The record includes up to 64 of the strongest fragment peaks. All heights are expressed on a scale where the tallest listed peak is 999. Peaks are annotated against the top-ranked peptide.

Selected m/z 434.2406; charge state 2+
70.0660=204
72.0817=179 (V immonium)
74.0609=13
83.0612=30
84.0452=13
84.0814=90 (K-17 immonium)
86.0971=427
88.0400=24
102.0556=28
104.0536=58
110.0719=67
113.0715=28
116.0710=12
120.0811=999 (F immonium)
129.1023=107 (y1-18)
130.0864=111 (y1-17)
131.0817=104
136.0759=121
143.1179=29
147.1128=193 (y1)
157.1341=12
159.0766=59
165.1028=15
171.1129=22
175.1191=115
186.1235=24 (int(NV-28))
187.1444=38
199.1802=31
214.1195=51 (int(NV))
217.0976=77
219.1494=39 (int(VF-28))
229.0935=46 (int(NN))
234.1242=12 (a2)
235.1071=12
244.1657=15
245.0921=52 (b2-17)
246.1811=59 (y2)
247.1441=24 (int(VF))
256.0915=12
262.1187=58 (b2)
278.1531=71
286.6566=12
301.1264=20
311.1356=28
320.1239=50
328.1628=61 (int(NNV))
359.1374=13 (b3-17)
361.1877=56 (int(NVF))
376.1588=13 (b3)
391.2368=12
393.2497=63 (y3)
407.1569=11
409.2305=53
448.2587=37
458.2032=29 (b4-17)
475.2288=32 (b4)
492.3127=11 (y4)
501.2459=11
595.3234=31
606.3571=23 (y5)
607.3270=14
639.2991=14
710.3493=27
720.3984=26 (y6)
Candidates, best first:
* FNNVFVK	very high, 99%
Monoisotopic mass: 866.4650 Da
Share of listed intensity explained: 55%
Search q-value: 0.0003

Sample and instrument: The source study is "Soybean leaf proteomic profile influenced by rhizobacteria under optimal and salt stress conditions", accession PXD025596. Taxonomy: Glycine max. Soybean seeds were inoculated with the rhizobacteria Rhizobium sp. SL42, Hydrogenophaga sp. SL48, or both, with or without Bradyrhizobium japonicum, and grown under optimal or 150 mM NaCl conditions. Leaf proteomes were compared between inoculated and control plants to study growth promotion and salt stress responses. Sample details: material: leaf; setting: growth chamber, vermiculite; time: 28 days after planting. Protein cleavage by trypsin. MS used: Q Exactive HF.